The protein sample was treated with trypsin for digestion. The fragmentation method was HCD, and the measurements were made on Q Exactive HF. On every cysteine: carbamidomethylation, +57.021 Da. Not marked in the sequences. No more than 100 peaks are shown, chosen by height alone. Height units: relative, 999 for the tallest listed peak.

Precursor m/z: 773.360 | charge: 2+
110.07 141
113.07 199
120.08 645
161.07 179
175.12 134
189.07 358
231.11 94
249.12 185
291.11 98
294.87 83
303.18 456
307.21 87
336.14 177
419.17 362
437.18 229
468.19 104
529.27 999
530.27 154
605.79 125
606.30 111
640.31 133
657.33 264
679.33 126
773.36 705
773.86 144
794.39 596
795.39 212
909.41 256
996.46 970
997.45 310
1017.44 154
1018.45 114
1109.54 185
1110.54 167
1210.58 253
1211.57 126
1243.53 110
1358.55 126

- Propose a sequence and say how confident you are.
  GMFTISDHQPEQR (confidence 99%)

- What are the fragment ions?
  110.07: immonium H | 120.08: immonium F | 161.07: a2+ | 175.12: y1+ | 189.07: b2+ | 231.11: internal-FT-H2O | 249.12: internal-FT | 303.18: y2+ | 336.14: b3+ | 419.17: b4-H2O+ | 437.18: b4+ | 529.27: y4+ | 530.27: y4+ iso1 | 605.79: y10++ | 606.30: y10++ iso1 | 640.31: y5-NH3+ | 657.33: y5+ | 679.33: y11++ | 794.39: y6+ | 795.39: y6+ iso1 | 909.41: y7+ | 996.46: y8+ | 1017.44: b9+ | 1109.54: y9+ | 1110.54: y9+ iso1 | 1210.58: y10+ | 1243.53: b11+

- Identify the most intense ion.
  m/z 529.27 is assigned as y4+, that is, the last 4 residues (PEQR), charge 1+.

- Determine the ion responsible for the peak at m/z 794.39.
  The annotation at m/z 794.39 is y6+, which stands for the last 6 residues (HQPEQR), charge 1+.

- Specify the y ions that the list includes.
  y1, y2, y4, y5, y6, y7, y8, y9, y10 and y11.